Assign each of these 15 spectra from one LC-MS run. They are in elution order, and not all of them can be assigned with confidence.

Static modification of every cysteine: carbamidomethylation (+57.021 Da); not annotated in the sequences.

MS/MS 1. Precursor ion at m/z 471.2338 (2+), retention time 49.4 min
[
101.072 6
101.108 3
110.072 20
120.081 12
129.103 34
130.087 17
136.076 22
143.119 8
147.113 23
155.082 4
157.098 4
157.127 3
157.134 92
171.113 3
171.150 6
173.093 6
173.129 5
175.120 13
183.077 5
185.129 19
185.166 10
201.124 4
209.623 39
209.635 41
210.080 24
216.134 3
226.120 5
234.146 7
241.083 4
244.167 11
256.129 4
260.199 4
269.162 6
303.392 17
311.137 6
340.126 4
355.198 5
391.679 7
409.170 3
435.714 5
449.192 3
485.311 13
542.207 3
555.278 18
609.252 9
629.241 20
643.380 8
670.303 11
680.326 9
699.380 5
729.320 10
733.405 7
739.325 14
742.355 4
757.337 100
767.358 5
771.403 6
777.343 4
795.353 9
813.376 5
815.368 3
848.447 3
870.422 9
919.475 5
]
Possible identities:
* ALSDAEVSK + a sodium ion in place of a proton (+21.982 Da) (site open) | very likely, 90%
Neutral mass: 940.453 Da
Annotated peaks:
imm. K	101.11
y1-H2O	129.10
y1-NH3	130.09
y1	147.11
a2	157.13
internal LS-CO	173.13
b2	185.13
internal LS	201.12
y2-H2O	216.13
y2	234.15
a3	244.17
internal AE(+21.98)VS	409.17
y8 2+	435.71
y5	555.28
b6	609.25
y6	670.30
y7-H2O	739.33
y7	757.34
a8	767.36
b8-H2O	777.34
b8	795.35
y8	870.42

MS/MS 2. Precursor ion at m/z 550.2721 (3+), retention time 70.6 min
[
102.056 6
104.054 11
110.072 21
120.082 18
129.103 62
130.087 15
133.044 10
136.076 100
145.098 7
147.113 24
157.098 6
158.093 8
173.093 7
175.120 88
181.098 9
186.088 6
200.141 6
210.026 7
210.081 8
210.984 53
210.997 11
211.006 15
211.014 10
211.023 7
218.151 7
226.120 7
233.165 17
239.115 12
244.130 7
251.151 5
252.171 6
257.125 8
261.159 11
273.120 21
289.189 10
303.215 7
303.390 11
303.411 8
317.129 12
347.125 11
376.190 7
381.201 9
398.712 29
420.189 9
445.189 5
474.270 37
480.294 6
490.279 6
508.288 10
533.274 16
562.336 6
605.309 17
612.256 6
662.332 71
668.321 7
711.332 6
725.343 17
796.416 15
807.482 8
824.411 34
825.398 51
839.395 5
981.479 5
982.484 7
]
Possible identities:
* (+27.99)-KITHCGVYGMGQAAK | very likely, 85%
* something unlisted | long shot, 15%
Mods: formylation on the N-terminus
Theoretical neutral mass: 1647.7861 Da
Neutral mass: 1647.794 Da
Order taken from the database: I2-H4, G11-Q12
Annotated peaks:
imm. M	104.05
imm. H	110.07
a1	129.10
y1-NH3	130.09
imm. C(cam)	133.04
imm. Y	136.08
y3 2+	145.10
y1	147.11
b1	157.10
internal GQ-CO	158.09
internal GQ	186.09
y2-H2O	200.14
y2	218.15
internal TH	239.12
b2-H2O	252.17
internal GQA	257.13
y3	289.19
internal CGV	317.13
y5	474.27
a4	480.29
b4-H2O	490.28
b4	508.29
y6	605.31
y7	662.33
b5	668.32
b6	725.34
a7	796.42
b7	824.41
y8	825.40
y10	981.48
y10 13C	982.48

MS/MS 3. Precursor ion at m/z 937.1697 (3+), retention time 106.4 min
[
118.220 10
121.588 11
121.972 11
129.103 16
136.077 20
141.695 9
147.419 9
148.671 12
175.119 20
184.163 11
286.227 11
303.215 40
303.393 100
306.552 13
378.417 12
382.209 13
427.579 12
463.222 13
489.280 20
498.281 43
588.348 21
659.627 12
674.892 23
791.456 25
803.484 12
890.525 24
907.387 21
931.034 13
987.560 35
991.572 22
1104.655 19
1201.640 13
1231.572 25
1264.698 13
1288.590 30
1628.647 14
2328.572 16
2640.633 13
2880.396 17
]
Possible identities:
* RNNLPPVVTLCQGGTDVGQTLVADKR as its M+1 isotope | near certain, 98%
Mods: only the fixed ones
Theoretical neutral mass: 2807.4712 Da
Neutral mass: 2808.487 Da (M+1 peak)
Order taken from the database: R1-L4, P5-V7, Q12-V17, G18-L21, A23-D24
Annotated peaks:
y1	175.12
y2	303.22
y4	489.28
b4	498.28
y5	588.35
b7	791.46
b8	890.53
y9	987.56
b9	991.57
b10	1104.66
b11	1264.70

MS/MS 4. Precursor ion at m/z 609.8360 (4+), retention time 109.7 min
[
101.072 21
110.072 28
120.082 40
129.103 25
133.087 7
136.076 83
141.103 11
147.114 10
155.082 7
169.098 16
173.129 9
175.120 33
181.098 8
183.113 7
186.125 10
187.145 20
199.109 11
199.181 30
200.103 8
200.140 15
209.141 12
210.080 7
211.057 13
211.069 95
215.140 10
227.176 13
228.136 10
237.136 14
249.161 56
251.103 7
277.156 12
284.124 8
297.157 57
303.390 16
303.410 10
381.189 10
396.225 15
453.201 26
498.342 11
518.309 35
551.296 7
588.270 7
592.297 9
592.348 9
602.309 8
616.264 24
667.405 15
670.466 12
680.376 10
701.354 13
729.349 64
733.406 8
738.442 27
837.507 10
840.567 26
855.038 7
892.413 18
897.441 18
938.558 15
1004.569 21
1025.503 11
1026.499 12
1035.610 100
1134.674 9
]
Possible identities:
* YIPPEEYLPAQVPTVANLHKR as its M+1 isotope | near certain, 98%
Mods: none
Theoretical neutral mass: 2434.3009 Da
Neutral mass: 2435.315 Da (M+1 peak)
Order taken from the database: Y1-I2, P3-E6, L8-Q11, N17-K20
Annotated peaks:
imm. Q	101.07
imm. H	110.07
imm. Y	136.08
y1	175.12
a2	249.16
b2	277.16
internal PAQ	297.16
internal PAQV	396.23
internal PPEE	453.20
y9 2+	518.31
internal PPEEY	616.26
y5	667.41
a6	701.35
b6	729.35
y6	738.44
y7	837.51
b7	892.41
y8	938.56
y9	1035.61
y10	1134.67

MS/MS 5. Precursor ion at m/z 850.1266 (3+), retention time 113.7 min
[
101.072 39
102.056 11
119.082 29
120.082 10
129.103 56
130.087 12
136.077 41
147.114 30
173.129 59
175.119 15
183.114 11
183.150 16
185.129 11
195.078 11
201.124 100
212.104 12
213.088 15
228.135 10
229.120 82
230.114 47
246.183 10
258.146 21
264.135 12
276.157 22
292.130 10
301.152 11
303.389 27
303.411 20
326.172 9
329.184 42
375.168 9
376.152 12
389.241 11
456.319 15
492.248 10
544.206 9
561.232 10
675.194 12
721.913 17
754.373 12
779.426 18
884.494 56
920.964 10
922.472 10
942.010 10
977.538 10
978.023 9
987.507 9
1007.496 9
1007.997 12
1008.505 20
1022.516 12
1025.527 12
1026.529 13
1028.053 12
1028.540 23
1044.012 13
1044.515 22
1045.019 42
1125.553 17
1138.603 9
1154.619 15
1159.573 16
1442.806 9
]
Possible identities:
* TVQYTADPIN(+0.98)GFNAVVNREPLVK as its M+2 isotope | very likely, 90%
Mods: deamidation on N10
Theoretical neutral mass: 2545.3177 Da
Neutral mass: 2547.358 Da (M+2 peak)
Order taken from the database: T1-V2, T5-A6, P8-I9, G11-E19, P20-L21
Annotated peaks:
imm. Q	101.07
imm. E	102.06
imm. F	120.08
y1-H2O	129.10
y1-NH3	130.09
imm. Y	136.08
y1	147.11
a2	173.13
b2-H2O	183.11
b2	201.12
y2	246.18
internal DPI	326.17
b3	329.18
y4	456.32
b4	492.25
y13 2+	721.91
y14 2+	779.43
y16 2+	884.49
y17 2+	942.01
y19 2+	1028.05
y13	1442.81

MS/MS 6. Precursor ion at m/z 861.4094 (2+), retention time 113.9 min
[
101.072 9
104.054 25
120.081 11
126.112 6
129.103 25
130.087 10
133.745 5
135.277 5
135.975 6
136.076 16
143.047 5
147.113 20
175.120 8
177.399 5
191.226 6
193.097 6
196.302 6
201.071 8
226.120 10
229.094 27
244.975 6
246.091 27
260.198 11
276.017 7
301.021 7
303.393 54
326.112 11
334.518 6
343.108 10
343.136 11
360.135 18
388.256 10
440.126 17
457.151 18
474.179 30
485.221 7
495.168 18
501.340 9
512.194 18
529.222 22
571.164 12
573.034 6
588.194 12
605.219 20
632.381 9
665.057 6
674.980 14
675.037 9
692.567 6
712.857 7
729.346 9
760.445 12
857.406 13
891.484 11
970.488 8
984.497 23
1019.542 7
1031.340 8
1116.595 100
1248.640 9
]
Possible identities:
* MNNNMPQMQMLQLK as its M+1 isotope | near certain, 99%
Mods: none
Theoretical neutral mass: 1719.7929 Da
Neutral mass: 1720.804 Da (M+1 peak)
Order taken from the database: M1-N2
Annotated peaks:
imm. Q	101.07
imm. M	104.05
y1-H2O	129.10
y1-NH3	130.09
y1	147.11
internal PQ	226.12
internal NN	229.09
b2	246.09
y2	260.20
b3-NH3	343.11
internal NNN	343.14
b3	360.14
y3	388.26
b4-NH3	457.15
b4	474.18
internal PQMQ	485.22
y4	501.34
b5-NH3	588.19
b5	605.22
y5	632.38
internal PQMQML	729.35
y6	760.45
y7	891.48
y8	1019.54
y9	1116.60

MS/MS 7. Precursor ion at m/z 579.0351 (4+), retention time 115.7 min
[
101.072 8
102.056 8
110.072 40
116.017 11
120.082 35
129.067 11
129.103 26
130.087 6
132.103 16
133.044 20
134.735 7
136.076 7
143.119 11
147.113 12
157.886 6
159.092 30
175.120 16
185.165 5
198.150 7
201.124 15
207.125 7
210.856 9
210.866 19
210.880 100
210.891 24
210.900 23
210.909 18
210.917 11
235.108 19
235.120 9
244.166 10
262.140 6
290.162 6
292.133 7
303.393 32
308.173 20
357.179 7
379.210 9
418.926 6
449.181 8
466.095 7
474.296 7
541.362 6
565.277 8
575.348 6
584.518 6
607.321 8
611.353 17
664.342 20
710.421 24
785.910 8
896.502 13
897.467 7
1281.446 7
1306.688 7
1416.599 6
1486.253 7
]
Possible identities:
* GIHADAVIPHWCVLHEGQCL as its M+1 isotope | very likely, 90%
Mods: only the fixed ones
Theoretical neutral mass: 2311.0990 Da
Neutral mass: 2312.111 Da (M+1 peak)
Order taken from the database: G1-H3, D5-A6, I8-Q18
Annotated peaks:
imm. Q	101.07
imm. E	102.06
imm. H	110.07
y1	132.10
imm. C(cam)	133.04
a2	143.12
imm. W	159.09
b3-H2O	290.16
y2	292.13
b3	308.17
internal ADAV	357.18
b4	379.21
b6	565.28
b7	664.34

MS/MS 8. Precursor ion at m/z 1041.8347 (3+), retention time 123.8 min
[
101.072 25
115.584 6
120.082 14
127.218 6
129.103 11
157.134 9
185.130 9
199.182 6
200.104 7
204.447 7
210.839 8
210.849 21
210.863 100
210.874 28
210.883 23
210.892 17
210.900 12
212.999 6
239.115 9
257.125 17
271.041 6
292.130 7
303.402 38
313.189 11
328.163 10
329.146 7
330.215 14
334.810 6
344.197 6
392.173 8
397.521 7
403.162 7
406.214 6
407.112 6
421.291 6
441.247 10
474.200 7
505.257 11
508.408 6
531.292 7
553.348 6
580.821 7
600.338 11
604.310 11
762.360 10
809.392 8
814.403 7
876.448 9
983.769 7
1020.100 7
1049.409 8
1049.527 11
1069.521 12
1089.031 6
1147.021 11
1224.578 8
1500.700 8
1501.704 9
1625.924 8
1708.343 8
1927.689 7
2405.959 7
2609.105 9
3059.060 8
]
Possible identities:
* LAQQYAGVDSVYLDVNESTGHLQELCGR as its M+1 isotope | very likely, 90%
Mods: only the fixed ones
Theoretical neutral mass: 3121.4775 Da
Neutral mass: 3122.482 Da (M+1 peak)
Order taken from the database: L1-A2, G7-D9, S10-V15, N16-T19, G20-L22, Q23-E24, C26-R28
Annotated peaks:
imm. Q	101.07
a2	157.13
b2	185.13
b3	313.19
y3	392.17
b4	441.25
y4	505.26
b5	604.31
y6	762.36
b8-NH3	814.40
y9	1069.52
y19 2+	1089.03
y22 2+	1224.58
y13	1500.70
y13 13C	1501.70

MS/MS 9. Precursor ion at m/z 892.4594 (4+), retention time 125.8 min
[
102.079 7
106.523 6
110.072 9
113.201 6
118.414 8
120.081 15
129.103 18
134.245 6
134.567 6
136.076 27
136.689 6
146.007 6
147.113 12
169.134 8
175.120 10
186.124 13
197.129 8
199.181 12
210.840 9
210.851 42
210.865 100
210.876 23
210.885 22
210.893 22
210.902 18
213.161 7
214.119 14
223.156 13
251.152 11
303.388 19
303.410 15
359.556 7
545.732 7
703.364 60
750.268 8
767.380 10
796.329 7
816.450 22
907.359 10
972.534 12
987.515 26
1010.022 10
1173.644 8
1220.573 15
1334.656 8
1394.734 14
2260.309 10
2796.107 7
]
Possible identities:
* QGYGMTEASPVVLLTPEGNKVYASTGVLPASTEAK as its M+1 isotope | toss-up, 55%
* something unlisted | toss-up, 45%
Neutral mass: 3565.808 Da (M+1 peak)
Annotated peaks:
y1-H2O	129.10
imm. Y	136.08
y1	147.11
y7	703.36
b7-NH3	750.27
y8	816.45
b9-H2O	907.36
y10	972.53
y20 2+	1010.02
y23 2+	1173.64
b12	1220.57
y14	1394.73

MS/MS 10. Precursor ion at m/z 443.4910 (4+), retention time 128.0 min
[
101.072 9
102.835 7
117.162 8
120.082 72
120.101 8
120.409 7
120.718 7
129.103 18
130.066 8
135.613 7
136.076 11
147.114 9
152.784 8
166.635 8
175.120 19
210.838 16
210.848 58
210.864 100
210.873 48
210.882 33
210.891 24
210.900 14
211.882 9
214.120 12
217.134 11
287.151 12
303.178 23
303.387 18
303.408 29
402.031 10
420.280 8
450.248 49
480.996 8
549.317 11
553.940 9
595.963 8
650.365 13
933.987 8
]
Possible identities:
* VNFDKFGQLATVFQR as its M+1 isotope | very likely, 90%
Mods: none
Theoretical neutral mass: 1768.9261 Da
Neutral mass: 1769.935 Da (M+1 peak)
Order taken from the database: V1-N2, F3-A10
Annotated peaks:
imm. Q	101.07
imm. F	120.08
y1	175.12
b2	214.12
y2	303.18
y3	450.25
y4	549.32
y5	650.37

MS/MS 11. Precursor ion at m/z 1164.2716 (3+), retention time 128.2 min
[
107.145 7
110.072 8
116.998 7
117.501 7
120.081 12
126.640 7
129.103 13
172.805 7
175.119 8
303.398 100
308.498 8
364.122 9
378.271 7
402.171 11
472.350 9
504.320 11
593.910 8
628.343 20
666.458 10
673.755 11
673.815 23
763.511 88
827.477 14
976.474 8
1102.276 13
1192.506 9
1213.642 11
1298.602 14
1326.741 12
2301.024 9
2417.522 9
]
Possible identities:
* LPAATSTHEDFQPGTLFHNVLGDTIAKPEQVR as its M+1 isotope | toss-up, 60%
* something unlisted | toss-up, 40%
Neutral mass: 3489.793 Da (M+1 peak)
Annotated peaks:
imm. H	110.07
imm. F	120.08
y1	175.12
y5	628.34
y7	827.48
b12	1298.60
y12	1326.74

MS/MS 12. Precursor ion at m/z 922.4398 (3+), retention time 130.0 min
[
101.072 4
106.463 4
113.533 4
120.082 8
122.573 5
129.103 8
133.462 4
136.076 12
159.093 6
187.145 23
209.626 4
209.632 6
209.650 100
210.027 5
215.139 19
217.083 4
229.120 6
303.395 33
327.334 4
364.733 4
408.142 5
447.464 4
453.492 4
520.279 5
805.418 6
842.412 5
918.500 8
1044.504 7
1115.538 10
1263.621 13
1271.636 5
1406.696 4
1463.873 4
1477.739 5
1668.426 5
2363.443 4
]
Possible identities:
* IDEYLAWQQTNMGVATTEYFQQK as its M+1 isotope | toss-up, 55%
* something unlisted | toss-up, 45%
Neutral mass: 2764.298 Da (M+1 peak)
Annotated peaks:
imm. Q	101.07
imm. F	120.08
y1-H2O	129.10
imm. Y	136.08
imm. W	159.09
b2	229.12
y6	842.41
y8	1044.50
y9	1115.54
y11	1271.64

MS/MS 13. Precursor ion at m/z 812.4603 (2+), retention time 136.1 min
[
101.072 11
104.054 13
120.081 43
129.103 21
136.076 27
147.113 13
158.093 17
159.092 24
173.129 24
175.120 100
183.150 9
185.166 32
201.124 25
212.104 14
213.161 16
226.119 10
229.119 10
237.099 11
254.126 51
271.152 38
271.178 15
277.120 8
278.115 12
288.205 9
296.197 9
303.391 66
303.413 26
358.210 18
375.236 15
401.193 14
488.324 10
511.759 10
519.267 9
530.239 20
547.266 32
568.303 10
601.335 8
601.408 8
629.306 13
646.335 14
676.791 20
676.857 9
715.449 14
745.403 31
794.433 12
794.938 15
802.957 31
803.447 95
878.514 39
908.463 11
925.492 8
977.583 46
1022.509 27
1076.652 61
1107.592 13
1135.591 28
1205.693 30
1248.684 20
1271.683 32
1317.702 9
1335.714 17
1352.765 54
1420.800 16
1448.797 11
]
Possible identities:
* NRFEVVYNLLSLR as its M+1 isotope | near certain, 99%
Mods: none
Theoretical neutral mass: 1621.8940 Da
Neutral mass: 1622.906 Da (M+1 peak)
Order taken from the database: N1-R2
Annotated peaks:
imm. F	120.08
imm. Y	136.08
y1-NH3	158.09
internal LS-CO	173.13
y1	175.12
internal LS	201.12
internal EV	229.12
b2-NH3	254.13
b2	271.15
y2-NH3	271.18
internal FE	277.12
internal YN	278.12
y2	288.21
y3-NH3	358.21
y3	375.24
b3-NH3	401.19
y4	488.32
b8 2+	511.76
a4	519.27
b4-NH3	530.24
b4	547.27
b9 2+	568.30
y5	601.41
b5-NH3	629.31
b5	646.34
y6	715.45
b6	745.40
p-H2O 2+	802.96
p-NH3 2+	803.45
y7	878.51
b7	908.46
y8	977.58
b8	1022.51
y9	1076.65
b9	1135.59
y10	1205.69
b10	1248.68
b11-H2O	1317.70
b11	1335.71
y11	1352.77
a12	1420.80
b12	1448.80

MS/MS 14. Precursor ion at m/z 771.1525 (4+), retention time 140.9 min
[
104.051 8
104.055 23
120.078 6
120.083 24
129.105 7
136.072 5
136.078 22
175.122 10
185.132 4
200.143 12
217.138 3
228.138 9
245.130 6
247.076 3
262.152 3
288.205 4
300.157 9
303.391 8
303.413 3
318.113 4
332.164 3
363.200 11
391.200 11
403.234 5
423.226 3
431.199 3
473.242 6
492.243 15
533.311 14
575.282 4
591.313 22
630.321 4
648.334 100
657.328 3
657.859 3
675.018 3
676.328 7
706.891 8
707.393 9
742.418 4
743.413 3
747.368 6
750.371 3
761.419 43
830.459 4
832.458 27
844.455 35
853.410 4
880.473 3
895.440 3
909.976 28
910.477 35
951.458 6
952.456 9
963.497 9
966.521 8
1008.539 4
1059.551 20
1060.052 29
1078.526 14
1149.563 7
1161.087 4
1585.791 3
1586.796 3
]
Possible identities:
* KTFGVPIAYHQAVQFMLADMAIGVETSR as its M+1 isotope | near certain, 99%
Mods: none
Theoretical neutral mass: 3079.5623 Da
Neutral mass: 3080.581 Da (M+1 peak)
Order taken from the database: K1-V5, P6-V13, Q14-F15
Annotated peaks:
imm. F	120.08
imm. Y	136.08
y1	175.12
internal DM	247.08
y2	262.15
internal LAD	300.16
internal ADM	318.11
y3	363.20
internal MLAD	431.20
y9-H2O 2+	473.24
y4	492.24
b5	533.31
y11 2+	575.28
y5	591.31
y6-H2O	630.32
y6	648.33
b13 2+	706.89
b13 2+ 13C	707.39
y7-H2O	743.41
y7	761.42
y8	832.46
b15 2+	844.46
b16 2+	909.98
b16 2+ 13C	910.48
y9	963.50
b17 2+	966.52
b19 2+	1059.55
b19 2+ 13C	1060.05
y10	1078.53
y11	1149.56

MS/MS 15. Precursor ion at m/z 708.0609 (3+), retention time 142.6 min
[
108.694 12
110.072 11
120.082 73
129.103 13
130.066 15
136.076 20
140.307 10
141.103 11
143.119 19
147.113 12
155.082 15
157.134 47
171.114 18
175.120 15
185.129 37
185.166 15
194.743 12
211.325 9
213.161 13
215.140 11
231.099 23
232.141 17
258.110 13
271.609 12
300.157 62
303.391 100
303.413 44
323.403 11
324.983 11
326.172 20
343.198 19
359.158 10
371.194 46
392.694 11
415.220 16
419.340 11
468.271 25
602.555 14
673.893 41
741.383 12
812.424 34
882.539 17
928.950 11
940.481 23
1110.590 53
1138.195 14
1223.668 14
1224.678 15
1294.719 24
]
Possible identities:
* LADAITEIALGLQACLHVGR as its M+1 isotope | near certain, 99%
Mods: only the fixed ones
Theoretical neutral mass: 2120.1412 Da
Neutral mass: 2121.161 Da (M+1 peak)
Order taken from the database: L1-A2, I5-I8, G11-L12, C15-L16, H17-V18
Annotated peaks:
imm. H	110.07
a2	157.13
y1	175.12
b2	185.13
y2	232.14
internal ADA	258.11
b3	300.16
a4	343.20
b4	371.19
internal AITE	415.22
y4	468.27
y6	741.38
y7	812.42
y8	940.48
y10	1110.59
y11	1223.67
y11 13C	1224.68
y12	1294.72

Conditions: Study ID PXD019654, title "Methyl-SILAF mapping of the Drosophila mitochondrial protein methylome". The biological source of the sample is Drosophila melanogaster. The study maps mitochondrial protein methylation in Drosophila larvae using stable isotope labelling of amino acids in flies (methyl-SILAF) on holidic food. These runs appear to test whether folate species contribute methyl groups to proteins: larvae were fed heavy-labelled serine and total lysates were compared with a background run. The peptides result from digestion with trypsin. Fragmentation mode: HCD.